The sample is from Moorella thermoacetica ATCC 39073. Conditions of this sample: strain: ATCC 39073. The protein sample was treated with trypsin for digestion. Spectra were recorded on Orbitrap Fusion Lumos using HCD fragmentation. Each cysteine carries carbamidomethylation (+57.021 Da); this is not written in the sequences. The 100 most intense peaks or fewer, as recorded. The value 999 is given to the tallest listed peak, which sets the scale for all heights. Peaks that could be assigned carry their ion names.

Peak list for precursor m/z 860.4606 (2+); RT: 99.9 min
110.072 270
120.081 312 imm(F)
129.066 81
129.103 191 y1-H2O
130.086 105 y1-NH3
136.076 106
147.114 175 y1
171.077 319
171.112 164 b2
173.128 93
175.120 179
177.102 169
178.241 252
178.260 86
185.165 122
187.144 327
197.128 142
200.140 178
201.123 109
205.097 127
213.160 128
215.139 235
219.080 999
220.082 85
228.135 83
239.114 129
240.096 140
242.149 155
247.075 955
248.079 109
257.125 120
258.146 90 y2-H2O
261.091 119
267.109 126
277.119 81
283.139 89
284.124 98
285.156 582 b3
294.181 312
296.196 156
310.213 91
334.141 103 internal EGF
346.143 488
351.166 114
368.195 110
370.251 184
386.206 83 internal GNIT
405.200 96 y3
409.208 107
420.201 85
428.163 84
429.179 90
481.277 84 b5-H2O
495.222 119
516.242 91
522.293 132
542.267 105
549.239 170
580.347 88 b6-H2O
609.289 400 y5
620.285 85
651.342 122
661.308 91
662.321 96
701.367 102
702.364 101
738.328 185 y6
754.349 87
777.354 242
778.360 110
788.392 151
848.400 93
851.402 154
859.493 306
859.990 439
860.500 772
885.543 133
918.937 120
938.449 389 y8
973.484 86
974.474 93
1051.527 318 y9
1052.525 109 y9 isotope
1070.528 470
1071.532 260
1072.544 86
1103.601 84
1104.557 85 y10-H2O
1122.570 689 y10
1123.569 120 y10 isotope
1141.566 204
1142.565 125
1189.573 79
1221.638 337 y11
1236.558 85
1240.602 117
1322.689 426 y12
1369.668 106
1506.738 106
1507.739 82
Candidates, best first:
1. LGNITVALSLEGFEEK, 0.99
Modifications: none
Formula: C77H126N18O26
Monoisotopic mass: 1718.9091 Da
Matched intensity: 27%
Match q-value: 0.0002
Neutral mass: 1718.907 Da